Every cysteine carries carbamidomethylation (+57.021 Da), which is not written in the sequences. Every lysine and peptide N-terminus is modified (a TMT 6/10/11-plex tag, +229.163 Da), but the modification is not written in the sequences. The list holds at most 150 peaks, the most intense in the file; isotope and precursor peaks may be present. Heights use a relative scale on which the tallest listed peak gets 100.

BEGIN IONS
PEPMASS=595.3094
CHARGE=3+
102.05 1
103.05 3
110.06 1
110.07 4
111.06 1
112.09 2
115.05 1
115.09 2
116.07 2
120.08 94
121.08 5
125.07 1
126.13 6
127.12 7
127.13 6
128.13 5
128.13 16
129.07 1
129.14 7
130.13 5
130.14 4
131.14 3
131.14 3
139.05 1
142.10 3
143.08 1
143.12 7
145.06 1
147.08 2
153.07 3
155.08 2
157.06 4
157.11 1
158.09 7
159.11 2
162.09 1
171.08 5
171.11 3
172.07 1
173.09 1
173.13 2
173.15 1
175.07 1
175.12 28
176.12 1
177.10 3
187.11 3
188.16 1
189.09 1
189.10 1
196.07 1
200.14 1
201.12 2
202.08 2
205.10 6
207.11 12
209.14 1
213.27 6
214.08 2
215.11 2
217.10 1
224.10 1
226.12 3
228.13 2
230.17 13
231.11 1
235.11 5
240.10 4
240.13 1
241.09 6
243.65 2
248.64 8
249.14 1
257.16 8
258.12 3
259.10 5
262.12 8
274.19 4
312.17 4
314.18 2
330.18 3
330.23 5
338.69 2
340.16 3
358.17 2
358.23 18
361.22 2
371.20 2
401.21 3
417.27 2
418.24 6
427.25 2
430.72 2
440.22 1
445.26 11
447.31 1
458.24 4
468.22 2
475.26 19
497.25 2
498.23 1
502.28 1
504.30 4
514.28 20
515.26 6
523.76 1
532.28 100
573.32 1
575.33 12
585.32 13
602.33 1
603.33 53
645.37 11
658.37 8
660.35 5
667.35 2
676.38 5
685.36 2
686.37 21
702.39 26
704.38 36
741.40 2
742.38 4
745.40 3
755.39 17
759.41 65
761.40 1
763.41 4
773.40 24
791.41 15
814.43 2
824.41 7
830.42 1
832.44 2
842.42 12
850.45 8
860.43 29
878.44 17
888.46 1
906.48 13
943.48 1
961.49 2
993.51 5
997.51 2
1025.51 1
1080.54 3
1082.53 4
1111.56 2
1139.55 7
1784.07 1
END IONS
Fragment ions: y1 +R 175.12; y2 +V 274.19; y3 +S 361.22; y4 +G 418.24; y5 +G 475.26; y7 +LG 645.37; y8 +G 702.39; y9 +G 759.41; y10 +F 906.48; y11 +S 993.51; y12 +S 1080.54; b1 +Q 358.23; b2 +S 445.26; b4 +SA 603.33; b5 +T 704.38; b6 +S 791.41; b7 +S 878.44; b8 +F 1025.51; b9 +G 1082.53; b10 +G 1139.55; y1-18 157.11; y1-17 158.09; y2-17 257.16; y4-17 401.21; y5-17 458.24; y7-18(2+) 314.18; y8-17 685.36; y9-18 741.40; y9-17 742.38; y9-18(2+) 371.20; y10-18 888.46; b2-18 427.25; b3-18 514.28; b4-18 585.32; b5-18 686.37; b6-18 773.40; b7-18 860.43; a1 330.23; a2 417.27; a3 504.30; a4 575.33; a5 676.38; a6 763.41; a7 850.45; a8 997.51; a10 1111.56; int GG 115.05; int GL-28 143.12; int GS 145.06; int SS-28 147.08; int AT-18 155.08; int SS-18 157.06; int SV-28 159.11; int TS-18 171.08; int GL 171.11; int GGG 172.07; int AT 173.09; int SS 175.07; int FG-28 177.10; int SV 187.11; int TS 189.09; int GGS 202.08; int FG 205.10; int SF-28 207.11; int SF-18 217.10; int GGL 228.13; int SF 235.11; int GGGS 259.10; int FGG 262.12; Imm-R-17 112.09; Imm-F 120.08; tag ion 230.17; tag reporter 126.13; tag reporter 127.12; tag reporter 127.13; tag reporter 128.13; tag reporter 128.13; tag reporter 129.14; tag reporter 130.13; tag reporter 130.14; tag reporter 131.14; tag reporter 131.14; Imm-F iso1 121.08; y1 iso1 176.12
Rank 1: QSSATSSFGGLGGGSVR
Estimated confidence: 0.99
Modified residues: only the fixed ones; Formula: C71[13C]4H123N22[15N]O27; Theoretical neutral mass: 1782.9063 Da; Precursor error: +0.0 ppm; Backbone bonds with an ion: 14 of 16; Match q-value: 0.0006; From protein: Keratin, type I cytoskeletal 19 (KRT19, P08727); Taxon: Homo sapiens; Measured neutral mass: 1782.906 Da; Order taken from the database: S3-A4, L11-G12

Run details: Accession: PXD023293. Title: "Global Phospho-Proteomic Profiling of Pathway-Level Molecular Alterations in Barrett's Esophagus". The sample was sourced from Homo sapiens. The sample was digested using trypsin. Mass spectrometer: Q Exactive HF-X. Fragment m/z values are singly charged equivalents where a charge could be assigned, and as recorded otherwise.